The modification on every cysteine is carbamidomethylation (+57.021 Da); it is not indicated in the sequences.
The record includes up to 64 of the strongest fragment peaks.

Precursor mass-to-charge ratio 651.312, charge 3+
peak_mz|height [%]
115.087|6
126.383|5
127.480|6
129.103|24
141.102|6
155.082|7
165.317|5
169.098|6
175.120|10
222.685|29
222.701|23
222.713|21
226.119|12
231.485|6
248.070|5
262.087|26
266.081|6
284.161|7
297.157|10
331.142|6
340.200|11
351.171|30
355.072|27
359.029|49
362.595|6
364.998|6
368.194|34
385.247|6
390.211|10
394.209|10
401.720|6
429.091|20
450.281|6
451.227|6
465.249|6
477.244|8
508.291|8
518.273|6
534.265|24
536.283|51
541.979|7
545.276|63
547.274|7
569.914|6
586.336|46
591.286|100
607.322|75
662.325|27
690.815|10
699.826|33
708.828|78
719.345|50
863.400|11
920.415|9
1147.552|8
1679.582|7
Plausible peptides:
1. AAGPAPAPPTGGSGGSGAGGSGSAR - secure, 99%
PTMs: none; Molecular formula: C78H126N28O31; Theoretical neutral mass: 1950.9144 Da; Intensity explained: 51%
Fragment ions: 175.12 is y1 | 390.21 is y4 | 477.24 is y5 | 534.27 is y6 | 591.29 is y7 | 662.33 is y8 | 719.35 is y9 | 863.40 is y11 | 920.42 is y12 | 708.83 is y18^2 | 297.16 is b4 | 368.19 is b5 | 465.25 is b6 | 536.28 is b7 | 351.17 is y9-H2O^2 | 699.83 is y18-H2O^2 | 518.27 is b7-H2O | 115.09 is a2 | 340.20 is a5 | 508.29 is a7 | 141.10 is int PA-CO | 155.08 is int GP | 169.10 is int PA | 226.12 is int AGP

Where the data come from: The sample derives from Homo sapiens. Sample conditions: material: bladder tissue; method: LC-MS/MS, Q Exactive HF. The method of fragmentation was HCD.